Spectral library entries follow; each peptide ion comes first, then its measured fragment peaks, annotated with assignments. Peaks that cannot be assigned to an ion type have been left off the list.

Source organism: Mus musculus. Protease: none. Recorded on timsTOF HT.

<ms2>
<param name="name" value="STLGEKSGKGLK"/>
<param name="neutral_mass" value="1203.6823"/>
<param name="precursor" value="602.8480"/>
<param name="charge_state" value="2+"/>
<mzs>508.805 593.843 903.522 423.753 359.192 1016.602 846.496 317.215 1040.585 529.794 559.833 594.325 717.465 559.334 703.356</mzs>
<intensities>100 87 41 34 28 25 17 17 14 14 13 13 13 11 10</intensities>
<ion>"y10^2" "p-18^2" "y9" "y8^2" "b4" "y10" "y8" "y3" "b11-18" "b11^2" "y11^2 isotope" "p-17^2" "y7" "y11^2" "b7"</ion>
</ms2>
ID confidence: high